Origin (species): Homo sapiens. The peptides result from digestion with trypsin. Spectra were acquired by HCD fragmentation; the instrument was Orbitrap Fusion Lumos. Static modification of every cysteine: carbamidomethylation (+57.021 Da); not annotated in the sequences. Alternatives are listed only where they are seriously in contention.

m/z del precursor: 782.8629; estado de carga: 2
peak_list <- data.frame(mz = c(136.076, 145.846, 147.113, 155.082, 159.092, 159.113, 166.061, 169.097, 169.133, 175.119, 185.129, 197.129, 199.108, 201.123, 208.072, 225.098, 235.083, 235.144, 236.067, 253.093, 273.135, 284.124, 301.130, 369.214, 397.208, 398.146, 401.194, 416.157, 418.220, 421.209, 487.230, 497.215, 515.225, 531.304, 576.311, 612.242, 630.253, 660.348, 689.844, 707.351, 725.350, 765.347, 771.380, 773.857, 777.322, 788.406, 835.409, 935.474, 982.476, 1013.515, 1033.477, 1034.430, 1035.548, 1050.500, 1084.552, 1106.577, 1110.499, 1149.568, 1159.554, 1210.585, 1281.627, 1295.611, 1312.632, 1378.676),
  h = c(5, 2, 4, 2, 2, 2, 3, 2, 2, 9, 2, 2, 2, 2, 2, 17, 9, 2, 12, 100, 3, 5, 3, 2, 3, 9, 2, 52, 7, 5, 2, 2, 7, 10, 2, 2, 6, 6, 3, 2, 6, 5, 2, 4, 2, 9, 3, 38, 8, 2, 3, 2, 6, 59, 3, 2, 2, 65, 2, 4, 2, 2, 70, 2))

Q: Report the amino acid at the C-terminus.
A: Arginine (R).

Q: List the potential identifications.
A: DHYVDFQELGWR
How sure: 99%

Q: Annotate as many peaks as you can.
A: 136.076: immonium Y, 159.092: immonium W, 175.119: y(1), 225.098: a(2), 235.083: b(2)-18, 253.093: b(2), 273.135: internal HY-28, 301.130: internal HY, 398.146: b(3)-18, 401.194: y(3)-17, 416.157: b(3), 418.220: y(3), 487.230: a(4), 497.215: b(4)-18, 515.225: b(4), 531.304: y(4), 612.242: b(5)-18, 630.253: b(5), 660.348: y(5), 725.350: y(11)^2, 771.380: y(6)-17, 773.857: p-18^2, 777.322: b(6), 788.406: y(6), 935.474: y(7), 1033.477: y(8)-17, 1034.430: b(8), 1050.500: y(8), 1149.568: y(9), 1295.611: y(10)-17, 1312.632: y(10)

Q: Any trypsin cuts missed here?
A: Count: 0.

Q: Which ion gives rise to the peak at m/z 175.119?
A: Assignment for m/z 175.119: y(1), i.e. the last residue (R), charge 1+.

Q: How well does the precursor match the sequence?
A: The expected m/z is 782.8626, making the error +0.4 ppm.